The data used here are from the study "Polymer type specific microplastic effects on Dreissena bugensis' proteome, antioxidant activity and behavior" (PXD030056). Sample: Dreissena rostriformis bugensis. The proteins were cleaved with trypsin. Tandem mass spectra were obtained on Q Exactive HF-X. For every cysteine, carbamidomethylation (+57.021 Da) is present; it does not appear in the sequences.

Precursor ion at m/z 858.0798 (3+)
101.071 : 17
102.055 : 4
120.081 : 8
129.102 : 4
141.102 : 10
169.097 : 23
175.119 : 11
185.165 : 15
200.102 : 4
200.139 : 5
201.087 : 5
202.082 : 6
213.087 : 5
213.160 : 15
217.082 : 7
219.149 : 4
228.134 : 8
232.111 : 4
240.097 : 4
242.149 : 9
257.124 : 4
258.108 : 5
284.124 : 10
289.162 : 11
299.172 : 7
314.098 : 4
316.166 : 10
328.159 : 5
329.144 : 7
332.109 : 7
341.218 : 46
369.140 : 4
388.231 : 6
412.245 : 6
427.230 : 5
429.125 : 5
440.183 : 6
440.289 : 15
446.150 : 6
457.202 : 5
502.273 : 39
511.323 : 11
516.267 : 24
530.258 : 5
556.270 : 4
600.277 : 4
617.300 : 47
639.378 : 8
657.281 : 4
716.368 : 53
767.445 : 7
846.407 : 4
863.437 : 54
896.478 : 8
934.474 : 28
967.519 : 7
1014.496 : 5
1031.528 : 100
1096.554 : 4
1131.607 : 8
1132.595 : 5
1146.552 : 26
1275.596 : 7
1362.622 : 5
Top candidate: VLQVAQQEAENSEDPAFVDNVNR
How sure: 99%
Not ruled out: -
Modified residues: none
Molecular formula: C108H170N32O41
Share of listed intensity explained: 93%
Bonds covered: 21 of 22
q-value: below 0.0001
From protein: Vinculin (DPMN_012852, A0A9D4N7T8)
Residues the ladder does not order: V1-L2
Identified fragments:
- y1, 175.119
- y2, 289.162
- y3, 388.231
- y4, 502.273
- y5, 617.300
- y6, 716.368
- y7, 863.437
- y8, 934.474
- y9, 1031.528
- y9^2, 516.267
- y10, 1146.552
- y11, 1275.596
- y12, 1362.622
- b2, 213.160
- b3, 341.218
- b4, 440.289
- b5, 511.323
- b6, 639.378
- b7, 767.445
- b8, 896.478
- b9, 967.519
- b10, 1096.554
- y5-17, 600.277
- y7-17, 846.407
- y9-17, 1014.496
- a2, 185.165
- int(PA-28), 141.102
- int(PA), 169.097
- int(AQ), 200.102
- int(QV-28), 200.139
- int(EA), 201.087
- int(NS), 202.082
- int(DP), 213.087
- int(SE), 217.082
- int(QV), 228.134
- int(QE-18), 240.097
- int(LQ), 242.149
- int(QQ), 257.124
- int(QE), 258.108
- int(DPA), 284.124
- int(QVA), 299.172
- int(SED-18), 314.098
- int(PAF), 316.166
- int(AQQ), 328.159
- int(QEA), 329.144
- int(SED), 332.109
- int(QVAQ), 427.230
- int(NSED), 446.150
- int(AQQE), 457.202
- int(PAFVD), 530.258
- imm(Q), 101.071
- imm(E), 102.055
- imm(F), 120.081